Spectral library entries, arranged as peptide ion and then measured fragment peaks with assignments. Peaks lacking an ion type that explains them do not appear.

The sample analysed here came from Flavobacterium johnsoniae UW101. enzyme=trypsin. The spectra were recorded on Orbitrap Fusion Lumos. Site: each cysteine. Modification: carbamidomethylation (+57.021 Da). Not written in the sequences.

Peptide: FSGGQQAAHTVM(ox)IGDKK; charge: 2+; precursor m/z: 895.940
147.111 0.268 y1
186.086 0.087 internal GQ
207.111 0.198 a2
235.105 0.212 b2
239.111 0.091 internal HT
243.107 0.159 internal GGQ
244.127 0.154 internal DK
257.195 0.182 y2-H2O
274.116 0.136 b3-H2O
275.205 1.000 y2
301.148 0.074 internal GDK
330.138 0.206 internal SGGQ
349.147 0.090 b4
390.231 0.113 y3
414.231 0.093 internal IGDK
433.170 0.075 internal M(ox)IGD
447.252 0.472 y4
449.209 0.079 a5
460.177 0.117 b5-NH3
477.204 0.271 b5
560.334 0.265 y5
605.262 0.128 b6
643.370 0.453 y6-CH4SO
659.280 0.099 b7-NH3
676.298 0.185 b7
707.365 0.248 y6
729.320 0.088 b8-H2O
742.437 0.236 y7-CH4SO
746.888 0.152 y15-CH4SO^2
747.331 0.118 b8
778.887 0.102 y15^2
779.389 0.109 y15^2 13C
790.405 0.100 y16-CH4SO^2
790.903 0.123 y16-CH4SO^2 13C
806.434 0.156 y7
822.405 0.170 y16^2
843.483 0.462 y8-CH4SO
856.395 0.265 a9
863.936 0.830 prec-CH4SO^2
867.361 0.110 b9-NH3
884.390 0.409 b9
886.930 0.189 prec-H2O^2
907.480 0.300 y8
967.424 0.117 b10-H2O
980.540 0.595 y9-CH4SO
985.436 0.319 b10
1026.525 0.097 y9-H2O
1044.537 0.401 y9
1051.574 0.503 y10-CH4SO
1056.511 0.185 a11
1066.490 0.256 b11-H2O
1084.500 0.316 b11
1115.572 0.355 y10
1122.609 0.416 y11-CH4SO
1167.536 0.222 b12-CH4SO
1186.607 0.299 y11
1231.532 0.159 b12
1250.664 0.200 y12-CH4SO
1280.619 0.181 b13-CH4SO
1297.641 0.100 y12-NH3
1314.661 0.141 y12
1344.612 0.131 b13
1452.664 0.259 b15-CH4SO
1516.655 0.178 b15
Posterior probability: 0.99